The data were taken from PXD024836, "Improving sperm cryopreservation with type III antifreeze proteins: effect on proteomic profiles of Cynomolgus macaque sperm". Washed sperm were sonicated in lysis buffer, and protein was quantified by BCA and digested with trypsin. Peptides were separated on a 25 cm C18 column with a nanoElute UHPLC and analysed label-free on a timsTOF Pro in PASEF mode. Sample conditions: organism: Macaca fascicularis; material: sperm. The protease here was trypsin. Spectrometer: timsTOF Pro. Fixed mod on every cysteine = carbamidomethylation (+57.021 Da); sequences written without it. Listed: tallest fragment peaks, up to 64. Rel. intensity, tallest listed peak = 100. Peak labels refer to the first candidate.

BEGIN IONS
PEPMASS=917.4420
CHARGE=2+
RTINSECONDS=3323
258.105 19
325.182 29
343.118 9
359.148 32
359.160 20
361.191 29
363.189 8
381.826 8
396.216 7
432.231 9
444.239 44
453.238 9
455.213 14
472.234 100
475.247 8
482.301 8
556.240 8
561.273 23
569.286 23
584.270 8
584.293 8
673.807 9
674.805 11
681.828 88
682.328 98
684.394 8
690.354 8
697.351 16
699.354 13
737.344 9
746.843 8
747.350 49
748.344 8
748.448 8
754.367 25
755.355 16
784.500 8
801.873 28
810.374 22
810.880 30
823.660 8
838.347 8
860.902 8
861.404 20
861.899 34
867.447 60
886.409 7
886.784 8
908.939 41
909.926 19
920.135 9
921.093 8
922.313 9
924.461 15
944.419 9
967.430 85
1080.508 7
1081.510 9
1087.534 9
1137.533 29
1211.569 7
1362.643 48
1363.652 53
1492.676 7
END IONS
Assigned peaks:
* 361.191 = y2 +WR
* 432.231 = y3 +A
* 561.273 = y4 +E
* 747.350 = y5 +W
* 967.430 = y7 +GY
* 1080.508 = y8 +L
* 1137.533 = y9 +G
* 1362.643 = y11 +PQ
* 681.828 = y11++
* 810.374 = y13++ +QE
* 860.902 = y14++ +T
* 472.234 = b4
* 569.286 = b5 +P
* 697.351 = b6 +Q
* 754.367 = b7 +G
* 867.447 = b8 +L
* 924.461 = b9 +G
* 1087.534 = b10 +Y
* 325.182 = b3-H2O
* 455.213 = b4-NH3
* 737.344 = b7-NH3
* 444.239 = a4
* 258.105 = internal-QE
* 453.238 = internal-PQGLG
* 682.328 = y11++ isotope
* 810.880 = y13++ isotope
* 1081.510 = y8 isotope
* 1363.652 = y11 isotope
Best candidate: ITQEPQGLGYWEAWR (confidence 99%)
PTMs: none
Explained intensity: 68%
Cleavages seen: 12 of 14
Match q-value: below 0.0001
Neutral mass: 1832.869 Da